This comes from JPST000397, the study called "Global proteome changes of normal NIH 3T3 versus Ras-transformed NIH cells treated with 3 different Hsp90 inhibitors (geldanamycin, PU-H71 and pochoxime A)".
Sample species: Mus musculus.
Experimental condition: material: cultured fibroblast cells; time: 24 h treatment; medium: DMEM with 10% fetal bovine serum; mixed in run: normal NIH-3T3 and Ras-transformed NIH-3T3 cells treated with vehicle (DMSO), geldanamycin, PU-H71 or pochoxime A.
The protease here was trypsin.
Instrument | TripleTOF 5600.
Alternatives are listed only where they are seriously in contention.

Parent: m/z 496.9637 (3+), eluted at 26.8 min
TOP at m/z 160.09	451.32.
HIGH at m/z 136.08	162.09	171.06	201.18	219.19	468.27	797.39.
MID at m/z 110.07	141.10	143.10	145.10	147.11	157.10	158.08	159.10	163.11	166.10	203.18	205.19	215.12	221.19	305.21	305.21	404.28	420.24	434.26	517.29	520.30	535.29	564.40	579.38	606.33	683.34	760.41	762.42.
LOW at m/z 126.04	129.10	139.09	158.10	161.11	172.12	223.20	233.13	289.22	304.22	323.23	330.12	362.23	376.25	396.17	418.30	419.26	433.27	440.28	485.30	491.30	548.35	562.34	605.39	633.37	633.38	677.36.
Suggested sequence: [iTRAQ8plex]-TNLEYLK[iTRAQ8plex] - 70% or [iTRAQ8plex]-NTIYEIK[iTRAQ8plex] - 10% or [iTRAQ8plex]-ETAATFLK[iTRAQ8plex] - 5%
More than one sequence is compatible with the scan.
Neutral mass: 1487.869 Da
Fragment assignments (first sequence): 451.32 [y1+], 136.08 [Imm-Y], 305.21 [intact tag], 564.40 [y2+], 520.30 [b2+], 762.42 [b4+], 420.24 [y4-NH3++], 485.30 [y5++], 633.38 [b3+], 605.39 [a3+]